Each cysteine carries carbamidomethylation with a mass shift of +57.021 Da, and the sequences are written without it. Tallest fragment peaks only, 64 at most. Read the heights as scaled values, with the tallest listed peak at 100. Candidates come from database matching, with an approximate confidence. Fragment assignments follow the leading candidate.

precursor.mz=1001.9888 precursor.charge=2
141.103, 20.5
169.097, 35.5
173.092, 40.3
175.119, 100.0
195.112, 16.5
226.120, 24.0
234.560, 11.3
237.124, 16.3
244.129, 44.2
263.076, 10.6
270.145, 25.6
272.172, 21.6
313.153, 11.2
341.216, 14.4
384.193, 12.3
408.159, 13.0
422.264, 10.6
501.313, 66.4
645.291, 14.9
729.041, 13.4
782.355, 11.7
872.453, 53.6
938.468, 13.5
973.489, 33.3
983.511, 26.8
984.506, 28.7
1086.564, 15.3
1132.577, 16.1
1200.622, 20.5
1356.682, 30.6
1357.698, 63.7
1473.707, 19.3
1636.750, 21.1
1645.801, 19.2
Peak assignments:
175.119,y1
872.453,y8
973.489,y9
270.145,int. PAT
1636.750,y15
1200.622,y11
1473.707,y14
195.112,b2
1086.564,y10
645.291,b6
Sequences that fit:
- PPATYDGTNITHSAVATMR, 99%
Mods: none
Formula: C85H135N25O29S
Intensity explained: 36%
Bonds covered: 9 of 18
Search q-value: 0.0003
Protein match: Uncharacterized protein (CHLRE_08g372350v5, A8JEU9)
Position in protein: 105-123
Termini: one end was not made by the enzyme
Residues the ladder does not order: A3-T4, G7-T8, H12-M18

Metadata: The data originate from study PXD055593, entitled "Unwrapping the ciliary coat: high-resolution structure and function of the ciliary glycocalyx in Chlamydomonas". Material from Chlamydomonas reinhardtii was analysed. Experimental condition: strain: M32; genotype: wild type; material: isolated cilia. Proteolytic enzyme: trypsin. How were the spectra acquired? On Q Exactive HF, using HCD.